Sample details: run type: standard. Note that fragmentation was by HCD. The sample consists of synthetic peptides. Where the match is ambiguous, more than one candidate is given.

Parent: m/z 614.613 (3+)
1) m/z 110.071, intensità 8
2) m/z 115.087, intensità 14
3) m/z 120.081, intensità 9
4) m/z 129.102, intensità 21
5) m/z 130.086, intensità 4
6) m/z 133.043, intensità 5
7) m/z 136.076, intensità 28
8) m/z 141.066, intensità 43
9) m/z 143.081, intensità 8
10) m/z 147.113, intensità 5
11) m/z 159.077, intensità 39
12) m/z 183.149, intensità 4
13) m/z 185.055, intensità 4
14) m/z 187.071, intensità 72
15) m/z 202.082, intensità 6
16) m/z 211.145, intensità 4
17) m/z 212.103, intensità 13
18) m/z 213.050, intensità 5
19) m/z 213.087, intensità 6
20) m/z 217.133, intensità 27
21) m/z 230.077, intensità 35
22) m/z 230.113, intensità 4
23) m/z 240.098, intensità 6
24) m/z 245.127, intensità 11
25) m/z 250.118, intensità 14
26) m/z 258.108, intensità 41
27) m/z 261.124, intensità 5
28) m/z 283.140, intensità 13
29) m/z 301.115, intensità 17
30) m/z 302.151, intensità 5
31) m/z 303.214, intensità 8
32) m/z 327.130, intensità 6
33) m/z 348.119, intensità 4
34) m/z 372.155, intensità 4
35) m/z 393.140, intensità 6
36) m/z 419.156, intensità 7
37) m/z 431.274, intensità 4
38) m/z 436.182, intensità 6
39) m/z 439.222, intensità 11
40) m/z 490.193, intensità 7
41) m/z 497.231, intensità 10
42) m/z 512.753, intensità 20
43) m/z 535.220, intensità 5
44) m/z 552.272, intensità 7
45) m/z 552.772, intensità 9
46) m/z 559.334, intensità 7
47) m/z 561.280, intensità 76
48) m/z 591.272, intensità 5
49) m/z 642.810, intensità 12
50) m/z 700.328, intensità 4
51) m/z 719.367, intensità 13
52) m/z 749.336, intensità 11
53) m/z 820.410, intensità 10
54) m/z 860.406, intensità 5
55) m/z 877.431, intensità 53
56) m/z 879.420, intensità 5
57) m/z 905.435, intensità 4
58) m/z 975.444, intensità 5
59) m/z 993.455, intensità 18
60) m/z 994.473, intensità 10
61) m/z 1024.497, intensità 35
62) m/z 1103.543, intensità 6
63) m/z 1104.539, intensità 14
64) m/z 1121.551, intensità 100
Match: ADAADNYPFGTC(+57.02)QQRK (confident)
Formula: C77H116N24O27S
Monoisotopic mass: 1840.8162 Da
Matched intensity: 76%
Cleavages seen: 12 of 15
Marked peaks:
internal AA-CO	115.087
Imm-F	120.081
y1-H2O	129.102
y1-NH3	130.086
Imm-C(cam)	133.043
Imm-Y	136.076
internal AA	143.081
y1	147.113
a2	159.077
b2	187.071
internal DN-CO	202.082
internal PF-CO	217.133
internal DN	230.077
a3	230.113
b3-H2O	240.098
internal PF	245.127
b3	258.108
internal YP	261.124
internal ADN	301.115
internal PFG	302.151
y2	303.214
internal DNY	393.140
y3	431.274
y7 2+	439.222
internal DNYP	490.193
y8 2+	512.753
y9-H2O 2+	552.272
y9-NH3 2+	552.772
y4	559.334
y9 2+	561.280
y10 2+	642.810
y5	719.367
y6	820.410
y7-NH3	860.406
y7	877.431
y8	1024.497
y9-H2O	1103.543
y9	1121.551